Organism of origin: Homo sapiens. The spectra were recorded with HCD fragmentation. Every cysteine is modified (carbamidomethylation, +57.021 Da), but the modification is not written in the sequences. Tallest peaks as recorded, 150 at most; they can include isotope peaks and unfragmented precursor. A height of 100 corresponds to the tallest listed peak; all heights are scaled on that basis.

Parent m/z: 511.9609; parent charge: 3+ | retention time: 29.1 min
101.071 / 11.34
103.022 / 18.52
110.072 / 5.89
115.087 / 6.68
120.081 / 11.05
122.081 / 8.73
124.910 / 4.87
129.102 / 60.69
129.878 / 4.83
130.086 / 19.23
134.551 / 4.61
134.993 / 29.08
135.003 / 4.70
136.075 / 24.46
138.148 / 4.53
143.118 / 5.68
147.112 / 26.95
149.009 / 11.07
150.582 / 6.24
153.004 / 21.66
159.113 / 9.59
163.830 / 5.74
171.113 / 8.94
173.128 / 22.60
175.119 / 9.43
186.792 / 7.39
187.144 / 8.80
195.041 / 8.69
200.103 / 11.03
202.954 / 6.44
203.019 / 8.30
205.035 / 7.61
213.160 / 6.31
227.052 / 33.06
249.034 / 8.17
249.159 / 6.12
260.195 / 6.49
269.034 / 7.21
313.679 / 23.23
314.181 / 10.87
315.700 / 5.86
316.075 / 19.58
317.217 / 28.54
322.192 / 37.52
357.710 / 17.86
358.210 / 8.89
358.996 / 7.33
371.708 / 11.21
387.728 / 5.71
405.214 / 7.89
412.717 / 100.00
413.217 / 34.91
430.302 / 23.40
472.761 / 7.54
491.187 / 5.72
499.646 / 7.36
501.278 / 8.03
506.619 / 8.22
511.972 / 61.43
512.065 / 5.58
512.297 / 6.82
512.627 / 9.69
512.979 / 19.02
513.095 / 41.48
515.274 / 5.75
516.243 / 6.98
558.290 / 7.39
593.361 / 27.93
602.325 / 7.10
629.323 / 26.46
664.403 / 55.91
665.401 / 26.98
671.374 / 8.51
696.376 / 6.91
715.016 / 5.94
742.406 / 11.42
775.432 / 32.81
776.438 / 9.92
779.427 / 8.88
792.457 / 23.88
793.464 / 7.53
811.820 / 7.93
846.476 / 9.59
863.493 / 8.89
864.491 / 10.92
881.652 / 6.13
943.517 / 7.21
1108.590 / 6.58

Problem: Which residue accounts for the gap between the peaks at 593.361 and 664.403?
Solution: The gap comes to 71.042. The residue that fits is alanine (A), residue mass 71.037.

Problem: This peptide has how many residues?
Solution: Residue count: 14.

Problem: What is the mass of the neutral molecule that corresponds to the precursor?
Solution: From (m/z − 1.00728) × 3 we get 1532.861 Da.

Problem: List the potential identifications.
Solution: KDKGEIAQAYIGLK
Confidence: 0.99

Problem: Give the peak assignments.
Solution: 129.10 y1-H2O | 664.40 y6 | 775.43 y7-NH3 | 317.22 y3 | 593.36 y5 | 665.40 y6 iso1 | 147.11 y1 | 629.32 b12-NH3^2+ | 136.08 immonium Y | 792.46 y7 | 430.30 y4 | 130.09 y1-NH3 | 742.41 b7 | 101.07 immonium Q | 371.71 b7^2+ | 776.44 y7-NH3 iso1 | 159.11 y3^2+ | 846.48 y8-NH3 | 863.49 y8 | 671.37 b6 | 405.21 AYIG internal | 793.46 y7 iso1 | 558.29 b5 | 260.20 y2

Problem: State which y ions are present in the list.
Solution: y1, y2, y3, y4, y5, y6, y7 and y8.

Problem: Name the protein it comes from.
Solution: Unconventional myosin-Va (MYO5A, Q9Y4I1), residues 1303 to 1316.

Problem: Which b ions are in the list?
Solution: b5, b6 and b7.